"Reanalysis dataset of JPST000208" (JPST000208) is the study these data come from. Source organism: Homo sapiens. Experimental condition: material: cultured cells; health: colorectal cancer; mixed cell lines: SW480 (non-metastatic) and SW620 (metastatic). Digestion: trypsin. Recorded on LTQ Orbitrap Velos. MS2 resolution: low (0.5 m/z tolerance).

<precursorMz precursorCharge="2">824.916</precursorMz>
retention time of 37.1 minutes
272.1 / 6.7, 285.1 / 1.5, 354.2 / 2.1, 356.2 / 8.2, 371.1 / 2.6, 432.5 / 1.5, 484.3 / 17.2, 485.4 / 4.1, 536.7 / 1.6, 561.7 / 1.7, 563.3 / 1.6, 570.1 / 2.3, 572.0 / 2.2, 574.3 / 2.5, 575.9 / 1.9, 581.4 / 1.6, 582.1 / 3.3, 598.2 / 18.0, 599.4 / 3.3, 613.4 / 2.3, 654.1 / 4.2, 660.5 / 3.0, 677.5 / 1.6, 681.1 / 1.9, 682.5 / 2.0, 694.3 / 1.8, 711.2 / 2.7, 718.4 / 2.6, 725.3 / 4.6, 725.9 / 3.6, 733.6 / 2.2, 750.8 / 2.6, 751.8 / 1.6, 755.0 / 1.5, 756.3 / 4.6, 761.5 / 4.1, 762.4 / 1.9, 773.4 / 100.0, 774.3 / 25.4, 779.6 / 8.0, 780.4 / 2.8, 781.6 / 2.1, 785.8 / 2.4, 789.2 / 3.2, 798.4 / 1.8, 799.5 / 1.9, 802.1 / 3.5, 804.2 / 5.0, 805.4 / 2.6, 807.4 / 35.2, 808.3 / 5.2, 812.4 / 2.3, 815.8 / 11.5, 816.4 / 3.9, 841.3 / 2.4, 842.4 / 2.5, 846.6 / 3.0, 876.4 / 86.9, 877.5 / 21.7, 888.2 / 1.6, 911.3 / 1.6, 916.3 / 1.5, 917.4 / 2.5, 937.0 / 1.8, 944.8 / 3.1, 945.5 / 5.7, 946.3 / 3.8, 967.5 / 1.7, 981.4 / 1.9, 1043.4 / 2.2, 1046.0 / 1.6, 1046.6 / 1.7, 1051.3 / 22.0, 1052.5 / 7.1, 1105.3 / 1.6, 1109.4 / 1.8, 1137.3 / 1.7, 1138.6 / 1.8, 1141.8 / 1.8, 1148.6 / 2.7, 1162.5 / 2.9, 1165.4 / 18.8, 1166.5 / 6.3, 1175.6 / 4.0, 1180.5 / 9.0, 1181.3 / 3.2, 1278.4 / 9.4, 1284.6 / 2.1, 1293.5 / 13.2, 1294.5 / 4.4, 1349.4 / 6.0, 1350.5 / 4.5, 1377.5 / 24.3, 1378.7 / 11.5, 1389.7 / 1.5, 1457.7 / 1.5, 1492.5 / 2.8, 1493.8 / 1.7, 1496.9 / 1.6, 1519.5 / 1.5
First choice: AQRIEYDC(+57.02)ELVPR
Probability: 0.99
Other possibilities: none found
PTMs: carbamidomethylation on C8
Elemental formula: C70H113N21O23S
Bond coverage: 9 of 12
Protein's organism: Homo sapiens
Precursor neutral mass: 1647.817 Da
Residues the ladder does not order: A1-Q2, Y6-D7, P12-R13
Labelled peaks: y2 = 272.1 | y3-NH3 = 354.2 | b3 = 356.2 | y3 = 371.1 | y4 = 484.3 | y4+i = 485.4 | b5 = 598.2 | b5+i = 599.4 | y5 = 613.4 | y11²⁺ = 725.3 | y6-NH3 = 756.3 | y6 = 773.4 | y6+i = 774.3 | precursor-H2O²⁺ = 815.8 | b7 = 876.4 | b7+i = 877.5 | y8 = 1051.3 | y8+i = 1052.5 | y9-H2O = 1162.5 | b9 = 1165.4 | b9+i = 1166.5 | y9 = 1180.5 | y9+i = 1181.3 | b10 = 1278.4 | y10 = 1293.5 | y10+i = 1294.5 | b11 = 1377.5 | b11+i = 1378.7